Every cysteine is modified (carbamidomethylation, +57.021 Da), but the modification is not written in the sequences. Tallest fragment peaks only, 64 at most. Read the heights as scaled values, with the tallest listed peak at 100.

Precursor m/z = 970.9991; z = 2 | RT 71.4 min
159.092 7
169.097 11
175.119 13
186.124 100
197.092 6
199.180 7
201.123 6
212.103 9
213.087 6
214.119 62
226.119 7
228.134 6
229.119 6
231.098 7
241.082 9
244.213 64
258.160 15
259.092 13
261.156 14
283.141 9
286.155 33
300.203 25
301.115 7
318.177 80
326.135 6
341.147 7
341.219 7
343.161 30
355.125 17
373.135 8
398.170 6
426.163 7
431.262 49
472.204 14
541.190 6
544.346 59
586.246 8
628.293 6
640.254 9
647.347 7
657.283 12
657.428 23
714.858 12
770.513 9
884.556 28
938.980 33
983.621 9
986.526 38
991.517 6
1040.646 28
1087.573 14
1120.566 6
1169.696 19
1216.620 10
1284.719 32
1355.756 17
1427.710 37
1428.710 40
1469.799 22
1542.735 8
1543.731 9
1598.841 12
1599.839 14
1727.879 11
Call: NVEENADEGVNLILIGNK (very strong)
Chemical formula: C82H137N23O31; Theoretical neutral mass: 1939.9851 Da; Intensity explained: 62%; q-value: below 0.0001; Source protein: Rab family GTPase (EHI_127380, A0A8U0WQ04); Protein positions: 110-127; Protein's organism: Entamoeba histolytica; Order not shown by the fragments: N1-V2, N17-K18
Matched peaks: y2 261.156 | y3 318.177 | y4 431.262 | y5 544.346 | y6 657.428 | y7 770.513 | y8 884.556 | y9 983.621 | y10 1040.646 | y11 1169.696 | y12 1284.719 | y13 1355.756 | y14 1469.799 | y15 1598.841 | y16 1727.879 | b2 214.119 | b3 343.161 | b4 472.204 | b5 586.246 | b6 657.283 | b2-NH3 197.092 | b3-NH3 326.135 | b6-NH3 640.254 | a2 186.124 | int. VE-CO 201.123 | int. NL 228.134 | int. VE 229.119 | int. EE-CO 231.098 | int. EE-H2O 241.082 | int. EE 259.092 | int. NAD 301.115 | int. NLI 341.219 | int. EEN-H2O 355.125 | int. EEN 373.135 | y15 13C 1599.839
Another precursor seems to contribute: VWLDPNETPEISLANSR, charge 2, m/z 970.99; its peaks: y1 175.119 | b2 286.155 | y6 647.347 | y9 986.526 | y10 1087.573 | y11 1216.620 | y13 1427.710 | y14 1542.735

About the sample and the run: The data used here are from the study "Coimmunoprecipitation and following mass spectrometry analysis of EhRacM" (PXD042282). The biological source of the sample is Entamoeba histolytica HM-1:IMSS. Sample conditions: strain: HM-1:IMSS; material: trophozoites; genotype: empty vector (pEhEx-HA mock); treatment: DSP crosslinking; medium: BIS medium; extract: anti-HA co-immunoprecipitation eluate. Peptides were generated by digestion with trypsin. For these measurements the instrument was Orbitrap Fusion Lumos.